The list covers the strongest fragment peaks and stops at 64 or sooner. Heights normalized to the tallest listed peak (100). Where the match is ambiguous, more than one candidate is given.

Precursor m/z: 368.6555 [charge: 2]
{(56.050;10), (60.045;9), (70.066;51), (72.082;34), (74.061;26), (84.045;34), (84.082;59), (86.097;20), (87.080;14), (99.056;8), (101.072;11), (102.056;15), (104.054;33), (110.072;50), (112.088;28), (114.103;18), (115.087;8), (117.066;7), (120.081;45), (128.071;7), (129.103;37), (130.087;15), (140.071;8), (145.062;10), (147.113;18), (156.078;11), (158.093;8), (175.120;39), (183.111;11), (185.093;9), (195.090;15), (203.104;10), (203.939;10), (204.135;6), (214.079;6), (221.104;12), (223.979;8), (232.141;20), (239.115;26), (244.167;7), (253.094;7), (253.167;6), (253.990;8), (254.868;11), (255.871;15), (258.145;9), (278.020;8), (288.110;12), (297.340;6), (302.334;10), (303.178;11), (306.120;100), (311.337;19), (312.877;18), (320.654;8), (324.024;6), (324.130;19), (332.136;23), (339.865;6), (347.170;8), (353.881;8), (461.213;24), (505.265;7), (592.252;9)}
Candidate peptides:
1) GSMNDGR, probability 0.90
PTMs: none; Molecular formula: C26H45N11O12S; Precursor error: -0.7 ppm; Explained intensity: 17%; Source protein: FACT complex subunit SSRP1 (SSRP1, Q08945); Taxon: Homo sapiens; Observed mass: 735.296 Da
Fragment annotation: [(175.120, "y1"), (232.141, "y2"), (347.170, "y3"), (461.213, "y4"), (592.252, "y5"), (145.062, "b2"), (158.093, "y1-NH3"), (117.066, "a2"), (60.045, "imm(S)"), (104.054, "imm(M)"), (112.088, "imm(R-NH3)")]

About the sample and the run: The sample was taken from Homo sapiens. Sample details: time: 7 h; method: label-free. The enzyme used for digestion was trypsin. Fragmentation = HCD.